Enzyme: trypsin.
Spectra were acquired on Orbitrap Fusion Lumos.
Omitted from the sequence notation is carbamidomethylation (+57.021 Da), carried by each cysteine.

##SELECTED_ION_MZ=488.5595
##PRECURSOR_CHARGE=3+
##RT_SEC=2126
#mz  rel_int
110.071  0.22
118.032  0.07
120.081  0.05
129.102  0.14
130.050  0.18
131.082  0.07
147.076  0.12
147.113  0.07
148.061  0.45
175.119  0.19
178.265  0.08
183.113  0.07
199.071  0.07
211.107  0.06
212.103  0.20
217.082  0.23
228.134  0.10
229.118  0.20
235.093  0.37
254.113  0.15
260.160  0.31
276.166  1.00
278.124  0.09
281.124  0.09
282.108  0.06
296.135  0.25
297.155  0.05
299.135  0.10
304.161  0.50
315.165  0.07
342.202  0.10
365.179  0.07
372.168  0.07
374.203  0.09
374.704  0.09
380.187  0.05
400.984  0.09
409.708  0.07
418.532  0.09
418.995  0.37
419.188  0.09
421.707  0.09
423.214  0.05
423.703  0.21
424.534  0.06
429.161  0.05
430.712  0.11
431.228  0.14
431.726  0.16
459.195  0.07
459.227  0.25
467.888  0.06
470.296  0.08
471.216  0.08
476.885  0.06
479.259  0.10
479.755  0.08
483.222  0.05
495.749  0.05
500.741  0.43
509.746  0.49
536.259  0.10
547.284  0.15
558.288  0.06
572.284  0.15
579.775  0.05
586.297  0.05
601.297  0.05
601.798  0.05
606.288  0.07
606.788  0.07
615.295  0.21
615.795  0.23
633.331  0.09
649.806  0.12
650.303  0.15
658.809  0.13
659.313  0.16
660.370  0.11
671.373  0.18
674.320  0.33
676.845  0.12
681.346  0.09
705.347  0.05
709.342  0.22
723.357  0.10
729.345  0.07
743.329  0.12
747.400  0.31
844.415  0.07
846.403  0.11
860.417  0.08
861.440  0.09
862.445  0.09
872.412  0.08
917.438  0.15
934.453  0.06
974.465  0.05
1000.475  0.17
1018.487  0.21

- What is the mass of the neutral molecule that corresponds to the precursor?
  The value is 1462.657 Da, the product of (m/z − 1.00728) and 3.

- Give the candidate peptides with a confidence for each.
  SAHYLHHATPNSE
Confidence: confident

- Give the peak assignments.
  b9 2+ = 509.746 | y1 = 148.061 | b9-H2O 2+ = 500.741 | y2 = 235.093 | b8 2+ = 459.227 | b3 = 296.135 | b11 2+ M+1 = 615.795 | y2-H2O = 217.082 | b6 = 709.342 | immonium H = 110.071 | b9 = 1018.487 | b11 2+ = 615.295 | b7 2+ = 423.703 | y1-H2O = 130.050 | b9-H2O = 1000.475 | b12 2+ M+1 = 659.313 | b8 = 917.438 | b12-NH3 2+ = 650.303 | b5 = 572.284 | b12 2+ = 658.809 | b12-H2O 2+ = 649.806 | b7 = 846.403 | internal PNS = 299.135 | internal PNS-H2O = 281.124 | b3-H2O = 278.124 | a6 = 681.346 | b11-H2O 2+ M+1 = 606.788 | b4 = 459.195 | internal AHY = 372.168 | b11-H2O 2+ = 606.288 | a2 = 131.082 | y4-NH3 = 429.161

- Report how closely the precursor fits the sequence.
  -1.5 ppm, based on a calculated m/z of 488.5603.